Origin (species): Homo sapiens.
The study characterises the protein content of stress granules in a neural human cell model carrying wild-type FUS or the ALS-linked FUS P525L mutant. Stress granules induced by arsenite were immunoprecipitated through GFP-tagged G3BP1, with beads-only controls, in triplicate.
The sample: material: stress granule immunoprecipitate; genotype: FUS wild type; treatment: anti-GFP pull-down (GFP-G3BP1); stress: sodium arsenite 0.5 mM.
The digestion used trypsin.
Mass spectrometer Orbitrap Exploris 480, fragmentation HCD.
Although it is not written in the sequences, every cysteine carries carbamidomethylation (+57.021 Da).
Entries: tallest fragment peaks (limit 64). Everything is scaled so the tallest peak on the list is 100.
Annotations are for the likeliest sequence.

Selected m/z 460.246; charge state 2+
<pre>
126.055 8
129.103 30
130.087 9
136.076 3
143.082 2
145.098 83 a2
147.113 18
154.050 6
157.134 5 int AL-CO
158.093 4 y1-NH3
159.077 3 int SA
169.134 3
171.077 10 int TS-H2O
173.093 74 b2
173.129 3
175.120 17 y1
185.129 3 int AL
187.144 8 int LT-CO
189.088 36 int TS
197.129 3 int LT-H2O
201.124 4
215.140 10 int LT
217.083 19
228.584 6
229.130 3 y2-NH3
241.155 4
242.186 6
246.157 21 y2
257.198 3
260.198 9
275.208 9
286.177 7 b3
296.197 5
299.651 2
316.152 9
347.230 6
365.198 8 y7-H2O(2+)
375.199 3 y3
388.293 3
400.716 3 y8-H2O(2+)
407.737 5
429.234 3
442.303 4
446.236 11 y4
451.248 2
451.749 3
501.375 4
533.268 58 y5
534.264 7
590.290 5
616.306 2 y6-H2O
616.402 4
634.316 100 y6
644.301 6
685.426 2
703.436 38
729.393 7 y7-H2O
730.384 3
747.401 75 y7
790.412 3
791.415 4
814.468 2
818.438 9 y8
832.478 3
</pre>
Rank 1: TALTSAEAR, probability 99%
PTMs: none
Elemental formula: C37H66N12O15
Calculated monoisotopic mass: 918.4771 Da
Matched intensity: 68%
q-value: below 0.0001
From protein: Pericentrin (PCNT, O95613)
Position in protein: 2544-2552
Protein's organism: Homo sapiens
Measured neutral mass: 918.477 Da
Residues whose order the peaks leave open: none